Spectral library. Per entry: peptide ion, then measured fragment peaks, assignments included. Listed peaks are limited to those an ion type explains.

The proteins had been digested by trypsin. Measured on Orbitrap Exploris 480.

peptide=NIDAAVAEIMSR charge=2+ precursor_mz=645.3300
175.1189	3	y1
187.0714	1	int. DA
200.1393	44	a2
201.0869	1	int. AE
211.1076	2	b2-NH3
215.1390	1	int. EI-CO
228.1345	12	b2
243.1343	5	int. EI
258.1086	3	int. DAA
262.1519	1	y2
300.1557	2	int. IDA
314.1712	17	int. AEI
326.1349	2	b3-NH3
343.1613	9	b3
376.1647	1	y3-NH3
393.1920	2	y3
397.1709	1	b4-NH3
414.1986	4	b4
468.2081	2	b5-NH3
485.2345	4	b5
506.2755	7	y4
635.3184	9	y5
706.3546	36	y6
805.4230	32	y7
876.4600	29	y8
947.4974	30	y9
1044.5151	2	y10-H2O
1045.5068	2	y10-NH3
1062.5243	100	y10
Estimated probability: 0.99

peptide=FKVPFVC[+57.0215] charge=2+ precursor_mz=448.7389
120.0807	36	F immonium
133.0430	21	C(cam) immonium
179.0485	100	y1
276.1710	14	b2
278.1170	18	y2
344.1968	29	int. VPF
357.2283	4	b3-H2O
375.2390	18	b3
443.2659	4	int. VPFV
472.2909	16	b4
522.2382	12	y4
591.3632	3	a5
602.3315	9	b5-NH3
619.3606	22	b5
621.3067	4	y5
700.4165	4	b6-H2O
718.4312	9	b6
749.4011	3	y6
Estimated probability: 0.99